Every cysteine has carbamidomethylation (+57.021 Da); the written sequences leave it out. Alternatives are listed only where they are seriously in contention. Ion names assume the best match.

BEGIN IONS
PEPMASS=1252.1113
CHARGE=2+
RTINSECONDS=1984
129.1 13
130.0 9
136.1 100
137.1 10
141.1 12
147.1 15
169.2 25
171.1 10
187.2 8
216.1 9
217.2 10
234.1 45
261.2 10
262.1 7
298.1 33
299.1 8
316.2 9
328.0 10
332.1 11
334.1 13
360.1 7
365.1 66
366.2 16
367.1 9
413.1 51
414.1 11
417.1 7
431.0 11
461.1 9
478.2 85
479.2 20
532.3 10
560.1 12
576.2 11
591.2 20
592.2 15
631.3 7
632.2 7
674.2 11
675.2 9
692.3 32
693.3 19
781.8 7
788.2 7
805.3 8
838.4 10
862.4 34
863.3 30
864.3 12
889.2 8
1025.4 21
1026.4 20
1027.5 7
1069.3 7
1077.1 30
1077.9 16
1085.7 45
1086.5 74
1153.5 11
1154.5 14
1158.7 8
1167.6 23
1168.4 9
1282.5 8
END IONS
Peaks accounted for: y(1) 147.1 | y(2) 234.1 | y(3) 365.1 | y(4) 478.2 | y(5) 591.2 | y(6) 692.3 | y(7) 805.3 | y(8) 862.4 | y(9) 1025.4 | y(10) 1153.5 | y(19)++ 1085.7 | b(2) 171.1 | b(3) 334.1 | b(6) 631.3 | y(1)-H2O 129.1 | y(2)-H2O 216.1 | y(2)-NH3 217.2 | y(4)-NH3 461.1 | y(11)-H2O++ 632.2 | b(3)-H2O 316.2 | b(4)-H2O 413.1 | Y immonium 136.1 | y(3) M+1 366.2 | b(4)-H2O M+1 414.1 | y(4) M+1 479.2 | y(6) M+1 693.3
Interpretation: GIYPAEDFNNTQQYGLTILMSK
Conf.: near certain, 99%
Competing matches: none found
Mods: none
Formula: C112H171N27O36S
Precursor error: -0.8 ppm
Matched intensity: 56%
Bond coverage: 13 of 21
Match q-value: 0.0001
Residues the ladder does not order: G1-I2, P4-E6, D7-Q12

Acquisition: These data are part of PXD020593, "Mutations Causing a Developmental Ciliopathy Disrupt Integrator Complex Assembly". Organisms in this study: Drosophila melanogaster and Homo sapiens. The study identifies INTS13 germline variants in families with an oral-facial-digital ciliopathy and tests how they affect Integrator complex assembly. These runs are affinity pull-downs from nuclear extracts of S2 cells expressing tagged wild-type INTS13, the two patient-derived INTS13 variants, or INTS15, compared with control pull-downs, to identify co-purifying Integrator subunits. Conditions of this sample: strain: S2. The protease used was trypsin. The data come from Orbitrap Fusion. Low-resolution MS/MS; allow 0.5 m/z on fragment masses.